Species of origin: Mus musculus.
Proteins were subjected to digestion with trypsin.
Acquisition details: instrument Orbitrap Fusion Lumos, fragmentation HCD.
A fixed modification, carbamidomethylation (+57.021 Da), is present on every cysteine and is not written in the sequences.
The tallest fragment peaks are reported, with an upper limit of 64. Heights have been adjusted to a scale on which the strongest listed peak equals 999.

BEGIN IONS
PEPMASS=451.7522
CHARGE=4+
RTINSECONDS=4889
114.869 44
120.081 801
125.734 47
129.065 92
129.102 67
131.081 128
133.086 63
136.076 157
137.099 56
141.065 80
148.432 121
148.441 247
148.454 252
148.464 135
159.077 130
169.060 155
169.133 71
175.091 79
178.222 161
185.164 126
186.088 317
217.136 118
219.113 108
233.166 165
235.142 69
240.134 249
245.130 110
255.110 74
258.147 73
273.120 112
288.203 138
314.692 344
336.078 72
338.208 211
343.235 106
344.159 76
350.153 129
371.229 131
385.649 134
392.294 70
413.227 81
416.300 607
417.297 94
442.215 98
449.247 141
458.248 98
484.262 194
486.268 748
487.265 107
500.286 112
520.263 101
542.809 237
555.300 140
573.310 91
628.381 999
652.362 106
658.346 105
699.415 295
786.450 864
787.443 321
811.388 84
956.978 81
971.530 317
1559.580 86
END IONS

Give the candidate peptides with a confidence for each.
ASVIMAFIGQSAPDIRK
Posterior probability: 99%

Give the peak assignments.
120.081 immonium F; 129.102 y1-H2O; 131.081 a2; 141.065 b2-H2O; 159.077 b2; 186.088 int(GQ); 217.136 int(IM-CO); 219.113 int(AF); 240.134 b3-H2O; 245.130 int(IM); 255.110 int(GQS-H2O); 258.147 b3; 273.120 int(GQS); 314.692 y5 2+; 343.235 a4; 344.159 int(GQSA); 350.153 int(MAF); 371.229 b4; 416.300 y3; 449.247 y8-NH3 2+; 484.262 b5-H2O; 486.268 y9 2+; 542.809 y10 2+; 555.300 b6-H2O; 573.310 b6; 628.381 y5; 699.415 y6; 786.450 y7; 971.530 y9

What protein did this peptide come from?
LOC72520 protein (LOC72520, Q811J2), residues 439 to 455.

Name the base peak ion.
m/z 628.381 is identified as y5, representing the last 5 residues (PDIRK), charge 1+.

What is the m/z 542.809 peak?
m/z 542.809 is identified as y10 2+, representing the last 10 residues (IGQSAPDIRK), charge 2+.